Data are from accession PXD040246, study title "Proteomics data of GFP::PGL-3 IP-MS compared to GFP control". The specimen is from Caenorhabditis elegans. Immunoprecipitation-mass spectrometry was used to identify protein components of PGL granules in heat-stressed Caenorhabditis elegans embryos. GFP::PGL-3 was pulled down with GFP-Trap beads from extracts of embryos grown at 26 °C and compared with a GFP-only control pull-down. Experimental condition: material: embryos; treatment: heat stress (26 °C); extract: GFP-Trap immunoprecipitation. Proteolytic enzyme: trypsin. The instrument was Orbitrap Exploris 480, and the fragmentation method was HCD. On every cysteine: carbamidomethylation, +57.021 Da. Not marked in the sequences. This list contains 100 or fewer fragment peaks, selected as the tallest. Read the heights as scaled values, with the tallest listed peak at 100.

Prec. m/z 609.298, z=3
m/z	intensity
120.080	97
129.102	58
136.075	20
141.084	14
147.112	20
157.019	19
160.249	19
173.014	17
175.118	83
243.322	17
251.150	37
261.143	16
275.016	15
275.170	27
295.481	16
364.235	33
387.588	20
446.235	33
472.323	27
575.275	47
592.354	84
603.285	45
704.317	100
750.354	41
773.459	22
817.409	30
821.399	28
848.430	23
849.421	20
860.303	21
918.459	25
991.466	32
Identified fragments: 147.112 y1, 275.170 y2, 446.235 y4, 575.275 y5, 704.317 y6, 817.409 y7, 918.459 y8, 603.285 b6, 750.354 b7, 821.399 b8, 129.102 y1-H2O, 991.466 b10-H2O, 120.080 F immonium
Sequences that fit:
  KAAATCFASTIEEGNQK, 99%
Calculated monoisotopic mass: 1824.8676 Da; Share of listed intensity explained: 53%; Backbone bonds with an ion: 10 of 16; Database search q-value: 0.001